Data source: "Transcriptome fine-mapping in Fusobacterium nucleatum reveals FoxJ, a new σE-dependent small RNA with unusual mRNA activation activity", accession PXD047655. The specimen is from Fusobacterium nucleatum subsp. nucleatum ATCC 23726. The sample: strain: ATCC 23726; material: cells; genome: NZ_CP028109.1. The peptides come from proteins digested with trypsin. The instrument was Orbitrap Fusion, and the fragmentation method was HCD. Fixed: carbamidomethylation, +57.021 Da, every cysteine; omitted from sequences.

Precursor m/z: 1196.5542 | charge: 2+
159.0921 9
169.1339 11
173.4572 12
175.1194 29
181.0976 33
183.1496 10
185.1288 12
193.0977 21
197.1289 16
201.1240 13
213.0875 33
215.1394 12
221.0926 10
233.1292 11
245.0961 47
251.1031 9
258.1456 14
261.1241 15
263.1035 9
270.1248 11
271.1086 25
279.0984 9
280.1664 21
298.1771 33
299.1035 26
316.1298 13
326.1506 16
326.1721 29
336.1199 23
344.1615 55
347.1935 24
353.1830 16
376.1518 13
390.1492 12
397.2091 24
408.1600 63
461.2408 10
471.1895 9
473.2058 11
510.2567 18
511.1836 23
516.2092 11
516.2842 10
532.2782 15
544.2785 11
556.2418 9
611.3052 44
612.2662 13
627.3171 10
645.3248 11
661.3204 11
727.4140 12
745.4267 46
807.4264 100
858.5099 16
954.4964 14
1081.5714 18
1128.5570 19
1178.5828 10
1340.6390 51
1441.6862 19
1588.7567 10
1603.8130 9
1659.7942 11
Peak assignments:
ion	m/z
y3 +AEK	347.1935
y4 +Y	510.2567
y5 +T	611.3052
y7 +PV	807.4264
y8 +F	954.4964
y10 +SS	1128.5570
y12 +PD	1340.6390
y13 +T	1441.6862
y14 +F	1588.7567
y15 +A	1659.7942
b2 +M(+15.99)P	245.0961
b3 +Y	408.1600
y2-H2O	258.1456
b2-CH4SO	181.0976
b3-CH4SO	344.1615
b3-H2O	390.1492
b5-CH4SO	556.2418
int(PVT-H2O)	280.1664
int(PVT)	298.1771
int(PDI)	326.1721
int(YPD)	376.1518
int(PDIA)	397.2091
int(PVTY)	461.2408
int(PYPD)	473.2058
int(PVTYA)	532.2782
int(PDIAF)	544.2785
int(PDIAFT)	645.3248
int(PVTYAE)	661.3204
Match: M(+15.99)PYPDIAFTPDSSFPVTYAEK
Reliability: 99%
Modifications: oxidation on M1 | Elemental formula: C111H158N22O35S | Share of listed intensity explained: 57% | Backbone bonds with an ion: 12 of 20 | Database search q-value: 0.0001 | Protein: Putative dipeptidase (pepD2, D5RFX7) | Taxon: Fusobacterium nucleatum | Observed mass: 2391.094 Da | Residues the ladder does not order: M1-P2, P4-I6, P10-D11, P15-V16, A19-K21